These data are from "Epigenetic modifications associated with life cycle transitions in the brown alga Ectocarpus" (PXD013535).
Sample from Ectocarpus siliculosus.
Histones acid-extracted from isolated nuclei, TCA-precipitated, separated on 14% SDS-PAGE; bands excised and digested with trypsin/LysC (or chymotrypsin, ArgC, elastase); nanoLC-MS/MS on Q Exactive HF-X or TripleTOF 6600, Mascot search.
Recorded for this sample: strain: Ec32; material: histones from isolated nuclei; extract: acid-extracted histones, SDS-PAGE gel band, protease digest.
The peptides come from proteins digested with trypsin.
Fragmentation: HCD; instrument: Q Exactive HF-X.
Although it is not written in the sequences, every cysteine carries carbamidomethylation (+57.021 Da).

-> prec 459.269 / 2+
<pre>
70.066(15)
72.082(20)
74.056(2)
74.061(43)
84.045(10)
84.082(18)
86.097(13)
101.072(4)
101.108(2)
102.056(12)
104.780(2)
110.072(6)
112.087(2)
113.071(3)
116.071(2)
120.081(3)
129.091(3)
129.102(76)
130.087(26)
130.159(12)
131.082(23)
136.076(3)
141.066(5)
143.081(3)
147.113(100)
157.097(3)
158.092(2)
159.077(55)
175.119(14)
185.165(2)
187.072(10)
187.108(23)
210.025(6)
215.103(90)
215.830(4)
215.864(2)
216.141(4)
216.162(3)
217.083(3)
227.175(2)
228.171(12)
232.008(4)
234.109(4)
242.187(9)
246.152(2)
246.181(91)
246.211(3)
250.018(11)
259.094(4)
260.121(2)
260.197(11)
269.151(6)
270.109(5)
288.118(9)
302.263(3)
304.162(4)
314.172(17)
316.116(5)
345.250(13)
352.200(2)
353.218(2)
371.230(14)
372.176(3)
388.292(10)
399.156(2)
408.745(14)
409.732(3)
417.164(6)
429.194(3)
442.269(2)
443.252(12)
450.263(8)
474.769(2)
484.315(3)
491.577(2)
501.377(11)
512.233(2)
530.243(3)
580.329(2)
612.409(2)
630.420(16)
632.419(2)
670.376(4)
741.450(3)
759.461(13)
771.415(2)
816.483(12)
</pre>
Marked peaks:
147.113: y(1) +K
260.197: y(2) +I
388.292: y(3) +K
501.377: y(4) +L
630.420: y(5) +E
759.461: y(6) +E
816.483: y(7) +G
408.745: y(7)++
159.077: b(2) +TG
288.118: b(3) +E
417.164: b(4) +E
530.243: b(5) +L
129.102: y(1)-H2O
130.087: y(1)-NH3
242.187: y(2)-H2O
612.409: y(5)-H2O
741.450: y(6)-H2O
371.230: y(6)-H2O++
141.066: b(2)-H2O
270.109: b(3)-H2O
399.156: b(4)-H2O
512.233: b(5)-H2O
74.061: a(1)
131.082: a(2)
260.121: a(3)
450.263: prec-H2O++
187.072: int GE
259.094: int EE
316.116: int GEE
372.176: int EEL
484.315: int ELKI
84.045: immonium E-H2O
84.082: immonium K-NH3
86.097: immonium L/I
101.108: immonium K
102.056: immonium E
Best match: TGEELKIK 0.99
Molecular formula: C40H72N10O14
Calculated monoisotopic mass: 916.5229 Da
Share of listed intensity explained: 56%
Bond coverage: 7 of 7
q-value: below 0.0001
Organism: Ectocarpus siliculosus
Neutral mass: 916.523 Da
Residues whose order the peaks leave open: none